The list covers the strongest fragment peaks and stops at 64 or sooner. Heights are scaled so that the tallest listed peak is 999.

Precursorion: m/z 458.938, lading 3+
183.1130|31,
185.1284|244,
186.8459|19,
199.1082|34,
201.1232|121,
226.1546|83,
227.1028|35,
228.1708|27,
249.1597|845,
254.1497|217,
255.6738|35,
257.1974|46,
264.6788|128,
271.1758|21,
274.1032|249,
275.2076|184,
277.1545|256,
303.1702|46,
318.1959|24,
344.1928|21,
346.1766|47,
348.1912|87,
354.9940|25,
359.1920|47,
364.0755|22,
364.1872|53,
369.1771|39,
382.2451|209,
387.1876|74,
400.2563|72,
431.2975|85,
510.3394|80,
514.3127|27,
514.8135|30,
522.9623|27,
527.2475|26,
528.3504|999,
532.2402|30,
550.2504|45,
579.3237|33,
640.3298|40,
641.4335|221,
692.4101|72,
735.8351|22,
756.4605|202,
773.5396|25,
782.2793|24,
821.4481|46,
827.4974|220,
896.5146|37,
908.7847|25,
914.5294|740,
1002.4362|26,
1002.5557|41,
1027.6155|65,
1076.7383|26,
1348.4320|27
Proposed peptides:
1) AIYLSADIPGVKK: 0.99
PTMs: none
Elemental formula: C64H107N15O18
Calculated mass: 1373.7919 Da
Bond coverage: 9 of 12
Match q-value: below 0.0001
Taxon: Chlorobaculum tepidum
Measured neutral mass: 1373.792 Da
Stretches of unproven order: A1-I2, G10-V11
What each peak is:
| m/z | ion |
|---|---|
| 183.1130 | int(LS-18) |
| 185.1284 | b2 |
| 201.1232 | int(LS) |
| 228.1708 | int(VK) |
| 249.1597 | int(IY-28) |
| 254.1497 | int(PGV) |
| 257.1974 | y2-18 |
| 264.6788 | y5^2 |
| 274.1032 | int(SAD) |
| 275.2076 | y2 |
| 277.1545 | int(IY) |
| 346.1766 | int(YLS-18) |
| 348.1912 | b3 |
| 364.1872 | int(YLS) |
| 382.2451 | int(PGVK) |
| 387.1876 | int(LSAD) |
| 431.2975 | y4 |
| 514.3127 | y10^2 |
| 514.8135 | y10^2 13C |
| 528.3504 | y5 |
| 641.4335 | y6 |
| 756.4605 | y7 |
| 827.4974 | y8 |
| 896.5146 | y9-18 |
| 914.5294 | y9 |
| 1027.6155 | y10 |

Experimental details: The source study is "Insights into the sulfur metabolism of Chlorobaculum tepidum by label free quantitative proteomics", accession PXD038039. Sample from Chlorobaculum tepidum TLS. Recorded for this sample: material: whole cell lysate; time: 40 hours post incubation. The enzyme used for digestion was trypsin. MS2 fragmentation method: HCD.